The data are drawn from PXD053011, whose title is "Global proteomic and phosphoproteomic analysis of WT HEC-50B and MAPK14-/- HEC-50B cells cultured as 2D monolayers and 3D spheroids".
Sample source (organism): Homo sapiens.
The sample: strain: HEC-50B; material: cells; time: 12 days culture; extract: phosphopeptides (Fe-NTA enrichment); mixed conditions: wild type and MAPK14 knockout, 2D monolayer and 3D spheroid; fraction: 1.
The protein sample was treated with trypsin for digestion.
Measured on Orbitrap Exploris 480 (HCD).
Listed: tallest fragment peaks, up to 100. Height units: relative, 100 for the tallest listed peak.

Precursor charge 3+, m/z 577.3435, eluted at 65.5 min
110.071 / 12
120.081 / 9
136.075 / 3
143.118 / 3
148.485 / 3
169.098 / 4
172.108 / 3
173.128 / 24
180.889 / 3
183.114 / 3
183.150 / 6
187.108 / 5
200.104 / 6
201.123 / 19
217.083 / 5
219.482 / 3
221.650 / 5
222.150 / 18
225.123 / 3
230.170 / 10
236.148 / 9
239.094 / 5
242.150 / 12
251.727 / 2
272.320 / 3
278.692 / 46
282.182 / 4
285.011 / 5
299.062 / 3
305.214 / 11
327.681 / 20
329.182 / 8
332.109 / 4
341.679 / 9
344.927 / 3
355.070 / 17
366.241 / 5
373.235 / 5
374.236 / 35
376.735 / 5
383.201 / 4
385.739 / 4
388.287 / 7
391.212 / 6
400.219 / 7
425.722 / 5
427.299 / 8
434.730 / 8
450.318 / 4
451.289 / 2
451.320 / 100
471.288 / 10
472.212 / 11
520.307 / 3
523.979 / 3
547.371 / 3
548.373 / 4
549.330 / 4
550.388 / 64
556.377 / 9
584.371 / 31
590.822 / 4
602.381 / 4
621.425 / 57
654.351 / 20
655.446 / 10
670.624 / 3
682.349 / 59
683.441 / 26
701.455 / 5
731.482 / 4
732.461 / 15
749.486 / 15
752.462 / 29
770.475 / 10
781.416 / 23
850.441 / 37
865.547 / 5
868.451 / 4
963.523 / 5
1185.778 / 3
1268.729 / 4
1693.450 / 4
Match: (tmtpro)-S(ph)PLVSLQAVK(tmtpro) 99%
Formula: C63[13C]14H135N14[15N]4O23P
Calculated mass: 1729.0036 Da
Protein: BLOC-2 complex member HPS5 (HPS5, Q9UPZ3)
Species: Homo sapiens
Explained peaks:
169.098,int VS-H2O
172.108,int QA-CO
173.128,int SL-CO
183.114,int SL-H2O
187.108,int VS
200.104,int QA
201.123,int SL
242.150,int LQ
305.214,tag ion
329.182,int SLQ
400.219,int SLQA
451.320,y1
471.288,b2-H3PO4
472.212,b1
550.388,y2
584.371,b3-H3PO4
621.425,y3
654.351,a3
682.349,b3
683.441,b4-H3PO4
732.461,y4-NH3
749.486,y4
770.475,b5-H3PO4
781.416,b4
850.441,b5-H2O
868.451,b5
963.523,b6-H2O